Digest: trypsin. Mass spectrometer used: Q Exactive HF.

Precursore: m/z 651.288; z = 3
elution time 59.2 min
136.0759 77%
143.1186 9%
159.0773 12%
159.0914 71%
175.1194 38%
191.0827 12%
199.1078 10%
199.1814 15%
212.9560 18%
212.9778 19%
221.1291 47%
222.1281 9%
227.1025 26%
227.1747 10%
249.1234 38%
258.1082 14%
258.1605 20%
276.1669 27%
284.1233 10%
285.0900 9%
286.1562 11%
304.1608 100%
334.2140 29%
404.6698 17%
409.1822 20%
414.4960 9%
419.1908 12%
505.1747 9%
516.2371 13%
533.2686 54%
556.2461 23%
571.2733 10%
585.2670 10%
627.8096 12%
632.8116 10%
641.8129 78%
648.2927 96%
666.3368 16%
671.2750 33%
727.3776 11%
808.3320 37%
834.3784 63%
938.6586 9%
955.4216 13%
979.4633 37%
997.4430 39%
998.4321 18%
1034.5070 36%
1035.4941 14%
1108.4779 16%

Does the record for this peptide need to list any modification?
No, none.

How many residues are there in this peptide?
A total of 15 residues.

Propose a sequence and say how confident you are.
{"WVEQEGPEYWDQETR": "near certain, 99%"}

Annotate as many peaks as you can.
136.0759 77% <imm. Y>
143.1186 9% <?>
159.0773 12% <?>
159.0914 71% <imm. W>
175.1194 38% <y_1>
191.0827 12% <?>
199.1078 10% <int PE-CO>
199.1814 15% <?>
212.9560 18% <?>
212.9778 19% <?>
221.1291 47% <?>
222.1281 9% <?>
227.1025 26% <int PE>
227.1747 10% <?>
249.1234 38% <?>
258.1082 14% <int EQ>
258.1605 20% <a_2>
276.1669 27% <y_2>
284.1233 10% <int EGP>
285.0900 9% <?>
286.1562 11% <b_2>
304.1608 100% <?>
334.2140 29% <?>
404.6698 17% <?>
409.1822 20% <y_6-NH3++>
414.4960 9% <?>
419.1908 12% <?>
505.1747 9% <?>
516.2371 13% <y_4-NH3>
533.2686 54% <y_4>
556.2461 23% <?>
571.2733 10% <?>
585.2670 10% <?>
627.8096 12% <?>
632.8116 10% <?>
641.8129 78% <?>
648.2927 96% <y_5>
666.3368 16% <?>
671.2750 33% <?>
727.3776 11% <?>
808.3320 37% <?>
834.3784 63% <y_6>
938.6586 9% <?>
955.4216 13% <b_8>
979.4633 37% <?>
997.4430 39% <y_7>
998.4321 18% <?>
1034.5070 36% <?>
1035.4941 14% <?>
1108.4779 16% <y_8-H2O>